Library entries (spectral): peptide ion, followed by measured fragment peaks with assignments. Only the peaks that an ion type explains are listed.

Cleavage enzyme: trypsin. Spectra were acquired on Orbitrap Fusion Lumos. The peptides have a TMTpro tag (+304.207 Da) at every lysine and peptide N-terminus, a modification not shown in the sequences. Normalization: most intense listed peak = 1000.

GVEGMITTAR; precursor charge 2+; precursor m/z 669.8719
175.118   531 y1
330.176   145 y3-NH3
347.205   139 y3
362.237   215 b1
461.302   210 b2
562.352   129 a3
590.347   297 b3
647.366   403 b4
660.862   156 precursor-H2O 2+
749.394   767 y7
760.387   198 b5-H2O
778.407   1000 b5
873.474   182 b6-H2O
891.491   395 b6
Confidence: very high, 99%

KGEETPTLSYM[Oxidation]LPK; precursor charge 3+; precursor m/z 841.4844
274.689   48 y2 2+
305.213   80 tag ion
311.105   35 YM[Oxidation] internal
369.263   34 b1 2+
451.319   235 y1
462.293   48 b3 2+
526.815   105 b4 2+
548.372   1000 y2
577.338   243 b5 2+
661.456   164 y3
667.382   64 b7-H2O 2+
667.884   77 b7-H2O 2+ iso1
676.389   257 b7 2+
732.930   196 b8 2+
744.491   106 y4-CH4SO
767.440   157 b9-H2O 2+
776.445   189 b9 2+
820.149   106 precursor-CH4SO 3+
848.974   137 b10-H2O 2+
857.978   110 b10 2+
931.492   100 b11 2+
971.558   42 y5
994.581   49 y6-CH4SO
1052.619   44 b4
1058.587   44 y6
1351.765   26 b7
1464.860   19 b8
Confidence: very high, 99%

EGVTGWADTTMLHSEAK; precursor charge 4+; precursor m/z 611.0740
159.091   913 imm. W
216.113   137 GW-CO internal
244.108   111 GW internal
305.215   89 tag ion
429.244   148 y5-H2O 2+
434.257   205 b1
438.250   404 y5 2+
451.320   497 y1
491.278   642 b2
522.357   320 y2
562.351   219 a3
590.345   613 b3
651.401   272 y3
661.359   151 y9 2+
673.385   112 b4-H2O
691.395   352 b4
709.867   137 y10-H2O 2+
718.871   298 y10 2+
738.433   722 y4
748.416   1000 b5
754.391   385 y11 2+
875.489   387 y5
988.576   89 y6
Confidence: high, 90%

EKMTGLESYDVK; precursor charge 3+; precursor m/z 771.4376
305.214   234 tag ion
366.129   48 SYD internal
406.263   49 a1
433.783   180 b2 2+
434.257   222 b1
451.320   866 y1
499.303   230 b3 2+
549.827   251 b4 2+
550.388   872 y2
578.338   423 b5 2+
634.880   390 b6 2+
665.415   477 y3
699.401   679 b7 2+
733.909   108 b8-H2O 2+
742.918   412 b8 2+
765.431   203 precursor-H2O 3+
815.442   60 b9-H2O 2+
824.447   105 b9 2+
828.479   279 y4
866.559   75 b2
872.957   63 b10-H2O 2+
881.962   1000 b10 2+
915.510   477 y5
931.497   219 b11 2+
940.027   124 y11 2+
997.603   89 b3
1044.551   263 y6
1157.642   68 y7
1214.660   219 y8
1268.749   62 b6
1315.709   174 y9
1397.791   109 b7
1446.747   79 y10
1484.825   35 b8
1762.910   177 b10
1861.988   52 b11
Confidence: very high, 99%

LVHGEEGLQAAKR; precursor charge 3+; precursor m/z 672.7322
305.214   100 tag ion
375.252   89 y4 2+
390.305   235 a1
418.299   725 b1
420.748   136 b5 2+
485.271   90 b6 2+
504.774   75 b7-H2O 2+
513.780   273 b7 2+
517.368   638 b2
524.335   338 y7 2+
570.325   149 b8 2+
654.429   301 b3
681.886   312 y10 2+
732.474   92 y4-NH3
750.415   1000 y11 2+
799.949   796 y12 2+
1026.563   90 b7
1047.659   242 y7
1176.701   137 y8
1362.762   495 y10
1499.826   319 y11
1598.899   111 y12
Confidence: very high, 99%

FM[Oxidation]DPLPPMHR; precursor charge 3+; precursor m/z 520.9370
270.640   129 y4 2+
305.214   188 tag ion
452.283   433 b1
540.270   475 y4
599.320   133 b2
637.323   1000 y5
650.344   337 b3-CH4SO
714.344   844 b3
Confidence: very high, 99%